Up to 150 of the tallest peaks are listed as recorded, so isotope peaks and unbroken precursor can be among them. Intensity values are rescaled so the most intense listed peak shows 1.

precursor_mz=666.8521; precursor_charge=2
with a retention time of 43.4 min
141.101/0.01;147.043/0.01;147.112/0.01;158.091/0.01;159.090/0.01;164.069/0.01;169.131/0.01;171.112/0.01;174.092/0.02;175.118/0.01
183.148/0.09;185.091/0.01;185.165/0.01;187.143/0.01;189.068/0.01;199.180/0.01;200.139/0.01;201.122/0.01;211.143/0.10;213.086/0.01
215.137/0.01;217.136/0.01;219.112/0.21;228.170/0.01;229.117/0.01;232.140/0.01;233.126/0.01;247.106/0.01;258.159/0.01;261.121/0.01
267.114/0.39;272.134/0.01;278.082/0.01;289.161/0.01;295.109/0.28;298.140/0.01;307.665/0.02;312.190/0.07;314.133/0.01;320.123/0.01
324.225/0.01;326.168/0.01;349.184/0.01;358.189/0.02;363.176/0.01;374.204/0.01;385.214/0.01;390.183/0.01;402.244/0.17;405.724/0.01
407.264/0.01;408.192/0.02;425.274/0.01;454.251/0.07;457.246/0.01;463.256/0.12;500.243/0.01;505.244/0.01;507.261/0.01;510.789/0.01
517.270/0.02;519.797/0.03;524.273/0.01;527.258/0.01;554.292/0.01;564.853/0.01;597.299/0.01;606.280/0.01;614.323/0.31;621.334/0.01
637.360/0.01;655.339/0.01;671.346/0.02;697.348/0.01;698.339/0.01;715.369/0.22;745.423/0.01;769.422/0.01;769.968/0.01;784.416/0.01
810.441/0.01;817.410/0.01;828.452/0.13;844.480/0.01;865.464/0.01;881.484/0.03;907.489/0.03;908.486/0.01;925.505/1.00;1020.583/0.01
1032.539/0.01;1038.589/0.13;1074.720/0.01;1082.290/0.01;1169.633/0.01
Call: YMLPLTPDLGGR (99%)
PTMs: none
Molecular formula: C60H97N15O17S
Calculated monoisotopic mass: 1331.6908 Da
Mass error: -0.8 ppm
Share of listed intensity explained: 89%
Bonds covered: 11 of 11
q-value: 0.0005
Order not shown by the fragments: none
Fragment assignments:
158.091 y1-NH3
171.112 internal LG
175.118 y1
183.148 internal LP-CO
185.091 internal PD-CO
187.143 internal LT-CO
201.122 internal DL-CO
211.143 internal LP
213.086 internal PD
215.137 internal LT
229.117 internal DL
232.140 y2
267.114 a2
272.134 y3-NH3
289.161 y3
295.109 b2
307.665 y6++
312.190 internal PLT
314.133 internal TPD
324.225 internal LPL
326.168 internal PDL
349.184 y7-H2O++
358.189 y7++
385.214 y4-NH3
390.183 b3-H2O
402.244 y4
405.724 y8-H2O++
408.192 b3
425.274 internal LPLT
454.251 y9-H2O++
463.256 y9++
500.243 y5-NH3
505.244 b4
510.789 y10-H2O++
517.270 y5
519.797 y10++
524.273 internal PLTPD
597.299 y6-NH3
614.323 y6
698.339 y7-NH3
715.369 y7
810.441 y8-H2O
828.452 y8
907.489 y9-H2O
908.486 y9-H2O isotope
925.505 y9
1020.583 y10-H2O
1038.589 y10
1169.633 y11

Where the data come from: The sample under study is from Arabidopsis thaliana. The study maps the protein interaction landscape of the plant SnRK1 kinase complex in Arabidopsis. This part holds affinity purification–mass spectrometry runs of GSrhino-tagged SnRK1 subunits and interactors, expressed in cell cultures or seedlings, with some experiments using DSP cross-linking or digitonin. For digestion, trypsin was used.